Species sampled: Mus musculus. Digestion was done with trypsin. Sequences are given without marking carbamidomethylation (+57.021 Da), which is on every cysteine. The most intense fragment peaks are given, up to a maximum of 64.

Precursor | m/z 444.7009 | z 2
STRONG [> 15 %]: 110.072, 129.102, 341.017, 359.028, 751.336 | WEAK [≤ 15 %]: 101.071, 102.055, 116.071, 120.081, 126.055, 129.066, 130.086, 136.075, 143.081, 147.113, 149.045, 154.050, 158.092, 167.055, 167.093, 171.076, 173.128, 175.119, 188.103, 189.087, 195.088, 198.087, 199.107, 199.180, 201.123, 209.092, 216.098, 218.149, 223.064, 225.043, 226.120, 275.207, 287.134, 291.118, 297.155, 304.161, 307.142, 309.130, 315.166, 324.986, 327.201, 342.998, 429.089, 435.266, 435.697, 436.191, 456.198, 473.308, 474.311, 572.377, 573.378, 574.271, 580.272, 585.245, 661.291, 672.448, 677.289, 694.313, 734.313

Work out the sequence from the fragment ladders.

The precursor's neutral mass is 887.387 Da, given m/z 444.7009 and charge 2+.

y series, C-terminal end first, starting from the mass of water plus a proton (19.018):
y1 175.119: +156.101 = R
y2 304.161: +129.042 = E
y4 580.272: +276.111 = a gap, perhaps E + F
y5 694.313: +114.041 = N
y6 751.336: +57.023 = G
From the last y ion to the intact peptide (MH+): 137.06 = H

b ladder, read from the N-terminal end, beginning with a proton (1.007):
b2 195.088: +194.081 = a gap, perhaps G + H
b3 309.130: +114.042 = N
b4 456.198: +147.068 = F
b5 585.245: +129.047 = E
From: last b ion; to: whole peptide (MH+ - H2O); difference: 285.14 = a gap, perhaps E + R, or V + W

The peptide comes out as HGNFEER, calculated mass 887.389 Da.

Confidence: confident
Annotation: {"imm. E": 102.055, "imm. H": 110.072, "imm. F": 120.081, "y1-NH3": 158.092, "a2": 167.093, "y1": 175.119, "b2": 195.088, "y2-NH3": 287.134, "b3-H2O": 291.118, "y2": 304.161, "b3": 309.130, "parent-H2O^2": 435.697, "parent-NH3^2": 436.191, "b4": 456.198, "y4": 580.272, "b5": 585.245, "y5-NH3": 677.289, "y5": 694.313, "y6-NH3": 734.313, "y6": 751.336}